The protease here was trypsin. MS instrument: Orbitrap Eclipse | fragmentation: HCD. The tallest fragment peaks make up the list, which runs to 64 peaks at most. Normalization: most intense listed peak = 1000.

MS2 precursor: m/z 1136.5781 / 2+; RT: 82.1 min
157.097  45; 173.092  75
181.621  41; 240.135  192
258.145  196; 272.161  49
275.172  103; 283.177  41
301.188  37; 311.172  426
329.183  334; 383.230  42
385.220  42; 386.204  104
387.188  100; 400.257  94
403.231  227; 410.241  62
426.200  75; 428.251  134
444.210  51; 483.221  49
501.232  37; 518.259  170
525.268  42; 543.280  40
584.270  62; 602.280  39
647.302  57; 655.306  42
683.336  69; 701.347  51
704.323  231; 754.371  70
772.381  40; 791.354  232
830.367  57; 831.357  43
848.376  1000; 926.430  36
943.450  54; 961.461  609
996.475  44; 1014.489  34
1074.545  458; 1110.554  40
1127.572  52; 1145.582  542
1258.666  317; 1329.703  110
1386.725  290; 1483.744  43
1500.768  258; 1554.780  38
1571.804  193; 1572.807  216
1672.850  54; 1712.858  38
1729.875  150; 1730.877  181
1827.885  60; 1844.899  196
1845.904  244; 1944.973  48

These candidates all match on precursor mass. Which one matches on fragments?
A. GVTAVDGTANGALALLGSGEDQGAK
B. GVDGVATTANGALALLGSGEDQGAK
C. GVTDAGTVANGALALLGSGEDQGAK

Best fit: A

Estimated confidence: 0.99
Assignments:
275.17: y3+
403.23: y4+
518.26: y5+
647.30: y6+
704.32: y7+
791.35: y8+
848.38: y9+
961.46: y10+
1074.55: y11+
1145.58: y12+
1258.67: y13+
1329.70: y14+
1386.73: y15+
1500.77: y16+
1571.80: y17+
1672.85: y18+
1729.88: y19+
1844.90: y20+
157.10: b2+
258.15: b3+
329.18: b4+
428.25: b5+
543.28: b6+
701.35: b8+
772.38: b9+
943.45: b11+
1014.49: b12+
1127.57: b13+
385.22: y4-H2O+
386.20: y4-NH3+
501.23: y5-NH3+
830.37: y9-H2O+
831.36: y9-NH3+
1483.74: y16-NH3+
1554.78: y17-NH3+
1712.86: y19-NH3+
1827.89: y20-NH3+
240.14: b3-H2O+
311.17: b4-H2O+
410.24: b5-H2O+
525.27: b6-H2O+
683.34: b8-H2O+
754.37: b9-H2O+
926.43: b11-NH3+
996.48: b12-H2O+
1110.55: b13-NH3+
301.19: a4+
400.26: a5+
173.09: internal TA
272.16: internal VTA
387.19: internal TAVD
1572.81: y17+ M+1
1730.88: y19+ M+1
1845.90: y20+ M+1